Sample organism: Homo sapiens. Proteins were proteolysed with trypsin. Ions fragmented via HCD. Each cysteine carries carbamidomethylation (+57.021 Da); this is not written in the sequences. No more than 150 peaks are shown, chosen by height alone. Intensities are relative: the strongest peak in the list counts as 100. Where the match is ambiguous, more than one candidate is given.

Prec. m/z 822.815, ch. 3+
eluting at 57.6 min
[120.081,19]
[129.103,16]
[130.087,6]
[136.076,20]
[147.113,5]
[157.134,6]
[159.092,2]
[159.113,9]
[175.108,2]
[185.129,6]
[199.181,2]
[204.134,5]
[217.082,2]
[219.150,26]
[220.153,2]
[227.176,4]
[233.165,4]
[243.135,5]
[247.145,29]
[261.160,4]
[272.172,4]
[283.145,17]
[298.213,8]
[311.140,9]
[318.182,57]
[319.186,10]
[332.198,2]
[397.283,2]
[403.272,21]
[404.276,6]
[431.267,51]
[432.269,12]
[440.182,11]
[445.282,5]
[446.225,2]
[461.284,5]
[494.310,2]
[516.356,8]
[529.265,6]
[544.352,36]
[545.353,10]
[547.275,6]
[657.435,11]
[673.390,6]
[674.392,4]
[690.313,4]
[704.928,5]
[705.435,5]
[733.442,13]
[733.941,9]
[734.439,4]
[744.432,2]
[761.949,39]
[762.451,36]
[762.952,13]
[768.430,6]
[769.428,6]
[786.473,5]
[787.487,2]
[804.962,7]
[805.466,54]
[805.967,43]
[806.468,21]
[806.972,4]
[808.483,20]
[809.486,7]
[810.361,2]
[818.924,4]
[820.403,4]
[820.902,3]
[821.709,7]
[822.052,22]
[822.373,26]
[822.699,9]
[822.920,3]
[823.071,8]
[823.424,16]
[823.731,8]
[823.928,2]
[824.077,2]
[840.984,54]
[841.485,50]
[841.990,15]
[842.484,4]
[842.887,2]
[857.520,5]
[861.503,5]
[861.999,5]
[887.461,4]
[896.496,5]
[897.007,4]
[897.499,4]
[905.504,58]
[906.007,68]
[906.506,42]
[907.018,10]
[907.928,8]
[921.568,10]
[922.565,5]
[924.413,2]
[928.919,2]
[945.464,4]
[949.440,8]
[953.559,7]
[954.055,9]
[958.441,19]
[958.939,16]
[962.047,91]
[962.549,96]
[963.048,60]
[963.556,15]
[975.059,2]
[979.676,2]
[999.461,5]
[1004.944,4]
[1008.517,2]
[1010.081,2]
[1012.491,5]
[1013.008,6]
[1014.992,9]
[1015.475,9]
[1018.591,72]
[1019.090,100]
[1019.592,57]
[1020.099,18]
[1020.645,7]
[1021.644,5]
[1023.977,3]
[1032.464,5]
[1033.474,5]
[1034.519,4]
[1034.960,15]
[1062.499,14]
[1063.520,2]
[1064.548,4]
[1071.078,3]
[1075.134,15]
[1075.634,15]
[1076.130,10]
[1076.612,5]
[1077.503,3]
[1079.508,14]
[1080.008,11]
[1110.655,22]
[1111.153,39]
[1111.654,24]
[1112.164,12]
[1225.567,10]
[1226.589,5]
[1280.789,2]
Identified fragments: 461.284 = y4, 808.483 = y7 +PLH, 921.568 = y8 +L, 1020.645 = y9 +V, 1280.789 = y11 +FL, 704.928 = y13(2+) +GA, 733.442 = y14(2+) +G, 761.949 = y15(2+) +G, 805.466 = y16(2+) +S, 840.984 = y17(2+) +A, 905.504 = y18(2+) +E, 962.047 = y19(2+) +I, 1018.591 = y20(2+) +I, 1075.134 = y21(2+) +I, 1110.655 = y22(2+) +A, 247.145 = b2 +FV, 318.182 = b3 +A, 431.267 = b4 +I, 544.352 = b5 +I, 657.435 = b6 +I, 786.473 = b7 +E, 857.520 = b8 +A, 896.496 = y18-H2O(2+), 1010.081 = y20-NH3(2+), 219.150 = a2, 403.272 = a4, 516.356 = a5, 157.134 = int. AI-CO, 185.129 = int. AI, 199.181 = int. II-CO, 227.176 = int. II, 233.165 = int. FL-CO, 243.135 = int. IE, 261.160 = int. FL, 298.213 = int. AII, 332.198 = int. AFL, 397.283 = int. VAII, 120.081 = Imm-F, 220.153 = a2+i, 319.186 = b3+i, 404.276 = a4+i, 432.269 = b4+i, 545.353 = b5+i, 705.435 = y13(2+)+i, 733.941 = y14(2+)+i, 734.439 = y14(2+)+2i, 762.451 = y15(2+)+i, 762.952 = y15(2+)+2i, 805.967 = y16(2+)+i, 806.468 = y16(2+)+2i, 806.972 = y16(2+)+3i, 809.486 = y7+i, 841.485 = y17(2+)+i, 841.990 = y17(2+)+2i, 906.007 = y18(2+)+i, 906.506 = y18(2+)+2i, 922.565 = y8+i, 962.549 = y19(2+)+i, 963.048 = y19(2+)+2i, 963.556 = y19(2+)+3i, 1019.090 = y20(2+)+i, 1019.592 = y20(2+)+2i, 1020.099 = y20(2+)+3i, 1021.644 = y9+i, 1075.634 = y21(2+)+i, 1076.130 = y21(2+)+2i, 1111.153 = y22(2+)+i, 1111.654 = y22(2+)+2i, 1112.164 = y22(2+)+3i
Proposed peptide: FVAIIIEASGGGAFLVLPLHKTGR
Probability: 0.99
Monoisotopic mass: 2465.4159 Da; Share of listed intensity explained: 75%; Bonds covered: 15 of 23; From protein: Coronin-1C (CORO1C, Q9ULV4); Species: Homo sapiens